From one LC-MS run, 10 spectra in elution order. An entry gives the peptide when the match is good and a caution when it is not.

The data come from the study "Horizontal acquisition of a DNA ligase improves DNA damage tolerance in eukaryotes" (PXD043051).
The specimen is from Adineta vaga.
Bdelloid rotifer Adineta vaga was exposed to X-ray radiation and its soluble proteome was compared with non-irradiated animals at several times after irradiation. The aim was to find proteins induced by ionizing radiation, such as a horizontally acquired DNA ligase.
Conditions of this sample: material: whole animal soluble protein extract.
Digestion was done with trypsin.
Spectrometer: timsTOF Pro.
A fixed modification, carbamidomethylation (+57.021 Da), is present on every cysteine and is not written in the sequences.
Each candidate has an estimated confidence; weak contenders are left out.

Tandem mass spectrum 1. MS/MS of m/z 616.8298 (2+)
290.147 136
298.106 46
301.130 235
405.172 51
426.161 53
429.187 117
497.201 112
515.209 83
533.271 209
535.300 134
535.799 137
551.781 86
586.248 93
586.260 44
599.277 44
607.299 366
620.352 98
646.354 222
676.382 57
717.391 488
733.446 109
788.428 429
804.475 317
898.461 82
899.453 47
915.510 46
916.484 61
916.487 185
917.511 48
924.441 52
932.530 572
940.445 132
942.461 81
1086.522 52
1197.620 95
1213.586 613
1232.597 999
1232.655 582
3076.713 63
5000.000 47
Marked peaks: 620.352 -> y5, 733.446 -> y6, 804.475 -> y7, 932.530 -> y8, 535.300 -> y9^2+, 301.130 -> b2, 429.187 -> b3, 915.510 -> y8-NH3, 1232.655 -> parent, 535.799 -> y9^2+ M+1
Leading candidate: YHQAIYRPGK
How sure: 99%
PTMs: none
Formula: C57H85N17O14
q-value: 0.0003
Likely also present: EGEQAAIKDDR (2+, m/z 616.30): 290.147 -> y2, 405.172 -> y3, 515.209 -> b5, 533.271 -> y4, 586.248 -> b6, 646.354 -> y5, 717.391 -> y6, 788.428 -> y7, 916.487 -> y8

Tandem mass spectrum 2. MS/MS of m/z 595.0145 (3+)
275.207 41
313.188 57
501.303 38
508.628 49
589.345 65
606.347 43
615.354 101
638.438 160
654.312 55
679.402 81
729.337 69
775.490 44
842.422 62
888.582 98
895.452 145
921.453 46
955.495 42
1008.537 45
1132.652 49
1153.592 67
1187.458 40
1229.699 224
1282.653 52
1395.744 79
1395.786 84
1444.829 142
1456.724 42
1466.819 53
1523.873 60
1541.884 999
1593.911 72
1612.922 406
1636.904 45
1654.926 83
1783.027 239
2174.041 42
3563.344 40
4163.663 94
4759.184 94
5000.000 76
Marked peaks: 275.207 -> y2, 638.438 -> y5, 775.490 -> y6, 888.582 -> y7, 1132.652 -> y9, 1229.699 -> y10, 615.354 -> y10^2+, 679.402 -> y11^2+, 1444.829 -> y12, 1541.884 -> y13, 1612.922 -> y14, 895.452 -> b9, 1008.537 -> b10, 1282.653 -> b12, 1395.744 -> b13, 1636.904 -> b15, 606.347 -> y10-H2O^2+, 1523.873 -> y13-H2O, 589.345 -> parent-NH3^3+, 1783.027 -> parent, 313.188 -> int PSK, 654.312 -> int PSKPED, 729.337 -> int PEDLHH
Leading candidate: GLAPSKPEDLHHLIKK
How sure: 99%
PTMs: none
Formula: C81H135N23O22
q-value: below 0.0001

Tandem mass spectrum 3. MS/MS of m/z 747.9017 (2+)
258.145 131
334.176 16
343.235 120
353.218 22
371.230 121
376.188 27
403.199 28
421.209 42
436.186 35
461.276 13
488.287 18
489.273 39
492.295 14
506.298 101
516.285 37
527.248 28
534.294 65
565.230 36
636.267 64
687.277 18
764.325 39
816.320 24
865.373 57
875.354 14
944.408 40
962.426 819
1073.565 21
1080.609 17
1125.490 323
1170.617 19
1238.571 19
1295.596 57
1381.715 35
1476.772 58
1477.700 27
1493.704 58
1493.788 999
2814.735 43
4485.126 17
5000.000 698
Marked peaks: 1073.565 -> y9, 1170.617 -> y10, 1381.715 -> y12, 403.199 -> b7-H2O^2+
Leading candidate: LPNPHYTPEISVK
How sure: 80%
Alternative assignments: VSAYLTWINSIIN at M+1 (confidence 5%)
The fragments do not clearly separate these candidates.
Likely also present: SLGLYPTQAECEK (2+, m/z 748.36): 258.145 -> b3, 371.230 -> b4, 436.186 -> y3, 534.294 -> b5, 565.230 -> y4, 636.267 -> y5, 764.325 -> y6, 865.373 -> y7, 962.426 -> y8, 1125.490 -> y9, 1238.571 -> y10, 1295.596 -> y11

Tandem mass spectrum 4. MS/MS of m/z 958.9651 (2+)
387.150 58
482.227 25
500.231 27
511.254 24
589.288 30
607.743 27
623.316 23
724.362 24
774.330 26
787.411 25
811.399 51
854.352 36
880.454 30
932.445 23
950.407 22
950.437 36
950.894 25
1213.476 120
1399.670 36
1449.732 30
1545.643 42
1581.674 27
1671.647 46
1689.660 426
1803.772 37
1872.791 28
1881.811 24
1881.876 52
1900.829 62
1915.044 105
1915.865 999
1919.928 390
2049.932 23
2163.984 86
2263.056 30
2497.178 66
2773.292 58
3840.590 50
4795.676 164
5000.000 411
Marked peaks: 623.316 -> y5, 724.362 -> y6, 811.399 -> y7, 1399.670 -> y13, 589.288 -> b6, 387.150 -> b4-H2O, 500.231 -> b5-H2O, 950.437 -> parent-NH3^2+
Leading candidate: ETSSIASDLTTSTSFNQK
How sure: 90%
PTMs: none
Formula: C79H129N21O34
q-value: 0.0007

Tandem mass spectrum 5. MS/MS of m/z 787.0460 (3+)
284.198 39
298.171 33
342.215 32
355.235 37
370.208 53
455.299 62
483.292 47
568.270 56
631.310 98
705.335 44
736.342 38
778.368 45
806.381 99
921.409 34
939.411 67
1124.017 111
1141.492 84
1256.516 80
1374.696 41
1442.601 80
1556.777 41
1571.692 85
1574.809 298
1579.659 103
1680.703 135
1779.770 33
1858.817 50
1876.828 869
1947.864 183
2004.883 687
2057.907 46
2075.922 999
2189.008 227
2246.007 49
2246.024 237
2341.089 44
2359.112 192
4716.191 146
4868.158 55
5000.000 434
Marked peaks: 568.270 -> y4, 705.335 -> y5, 806.381 -> y6, 921.409 -> y7, 1141.492 -> y9, 1256.516 -> y10, 1442.601 -> y11, 1579.659 -> y12, 1680.703 -> y13, 1779.770 -> y14, 1876.828 -> y15, 1947.864 -> y16, 2004.883 -> y17, 2075.922 -> y18, 2189.008 -> y19, 2246.024 -> y20, 284.198 -> b3, 355.235 -> b4, 483.292 -> b6, 1858.817 -> y15-H2O, 2057.907 -> y18-H2O, 455.299 -> a6, 2359.112 -> parent, 736.342 -> int PVTHWD
Leading candidate: LGIAGAPVTHWDGYDTHYTER
How sure: 99%
PTMs: none
Formula: C106H151N29O33
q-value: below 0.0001

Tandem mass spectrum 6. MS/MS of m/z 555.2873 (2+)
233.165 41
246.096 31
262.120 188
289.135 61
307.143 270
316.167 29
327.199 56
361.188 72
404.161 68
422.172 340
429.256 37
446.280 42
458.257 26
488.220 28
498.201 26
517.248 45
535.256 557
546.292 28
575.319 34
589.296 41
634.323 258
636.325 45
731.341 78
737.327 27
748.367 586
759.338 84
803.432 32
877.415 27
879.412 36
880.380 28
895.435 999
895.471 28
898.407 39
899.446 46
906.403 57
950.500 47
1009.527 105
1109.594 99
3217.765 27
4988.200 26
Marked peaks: 307.143 -> y2, 422.172 -> y3, 535.256 -> y4, 634.323 -> y5, 748.367 -> y6, 895.435 -> y7, 575.319 -> b5, 803.432 -> b7, 289.135 -> y2-H2O, 404.161 -> y3-H2O, 517.248 -> y4-H2O, 731.341 -> y6-NH3, 262.120 -> int FN, 361.188 -> int FNV, 488.220 -> int VIDC
Leading candidate: TLFNVIDCK
How sure: 99%
PTMs: only the fixed ones
Formula: C49H80N12O15S
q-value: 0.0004

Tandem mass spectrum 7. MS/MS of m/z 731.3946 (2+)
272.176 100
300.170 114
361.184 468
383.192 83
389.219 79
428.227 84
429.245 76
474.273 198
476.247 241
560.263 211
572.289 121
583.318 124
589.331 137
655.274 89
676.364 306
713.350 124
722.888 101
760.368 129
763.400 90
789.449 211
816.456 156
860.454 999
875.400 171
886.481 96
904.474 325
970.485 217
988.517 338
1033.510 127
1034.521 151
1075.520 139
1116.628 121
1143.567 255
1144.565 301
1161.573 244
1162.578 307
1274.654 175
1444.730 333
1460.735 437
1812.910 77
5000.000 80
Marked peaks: 763.400 -> y7, 860.454 -> y8, 988.517 -> y9, 361.184 -> b3, 474.273 -> b4, 970.485 -> y9-H2O, 722.888 -> parent-NH3^2+, 383.192 -> int PGEV, 389.219 -> int FIQ
Leading candidate: VNFIQPGEVVTMK
How sure: 90%
PTMs: none
Formula: C66H108N16O19S
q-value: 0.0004

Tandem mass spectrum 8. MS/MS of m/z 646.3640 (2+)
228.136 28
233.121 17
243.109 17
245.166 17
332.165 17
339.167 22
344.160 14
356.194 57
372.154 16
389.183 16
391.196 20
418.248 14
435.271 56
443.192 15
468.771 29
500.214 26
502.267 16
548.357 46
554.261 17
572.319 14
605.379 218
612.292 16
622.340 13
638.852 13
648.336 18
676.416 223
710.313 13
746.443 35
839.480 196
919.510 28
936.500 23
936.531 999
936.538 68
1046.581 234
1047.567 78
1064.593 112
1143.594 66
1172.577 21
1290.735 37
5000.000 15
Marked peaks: 435.271 -> y3, 548.357 -> y4, 605.379 -> y5, 676.416 -> y6, 839.480 -> y7, 936.531 -> y8, 468.771 -> y8^2+, 1064.593 -> y9, 228.136 -> b2, 356.194 -> b3, 418.248 -> y3-NH3, 919.510 -> y8-NH3, 1047.567 -> y9-NH3, 339.167 -> b3-NH3, 243.109 -> int NQ, 389.183 -> int QPY, 502.267 -> int PYAGI
Leading candidate: LNQPYAGIFLR
How sure: 99%
PTMs: none
Formula: C61H94N16O15
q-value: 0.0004

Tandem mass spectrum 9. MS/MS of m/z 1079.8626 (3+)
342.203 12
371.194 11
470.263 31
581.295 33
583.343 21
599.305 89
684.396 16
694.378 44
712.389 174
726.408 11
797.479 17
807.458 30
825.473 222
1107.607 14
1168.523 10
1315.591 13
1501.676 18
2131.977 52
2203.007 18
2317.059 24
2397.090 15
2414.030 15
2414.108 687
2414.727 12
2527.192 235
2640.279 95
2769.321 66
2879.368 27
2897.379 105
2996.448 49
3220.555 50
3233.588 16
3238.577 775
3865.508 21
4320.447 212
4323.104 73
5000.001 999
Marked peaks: 1168.523 -> y10, 1315.591 -> y11, 1501.676 -> y12, 342.203 -> b3, 2879.368 -> y25-NH3
Leading candidate: ELVHEILPNASESAFVWFGNYSAEKDER
How sure: 60%

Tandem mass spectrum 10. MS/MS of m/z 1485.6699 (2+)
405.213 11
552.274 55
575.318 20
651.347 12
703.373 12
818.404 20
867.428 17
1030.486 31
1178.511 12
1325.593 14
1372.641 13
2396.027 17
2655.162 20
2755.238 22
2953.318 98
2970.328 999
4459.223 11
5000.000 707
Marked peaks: 651.347 -> y5, 867.428 -> y7, 1030.486 -> y8, 1372.641 -> y11, 2396.027 -> y20, 2755.238 -> y23, 575.318 -> b5, 703.373 -> b6, 818.404 -> b7, 1178.511 -> b10, 1325.593 -> b11, 2970.328 -> parent
Leading candidate: TNVFLQDMNDFAAMNEVYSEIFTDR
How sure: 90%
PTMs: none
Formula: C130H192N32O44S2
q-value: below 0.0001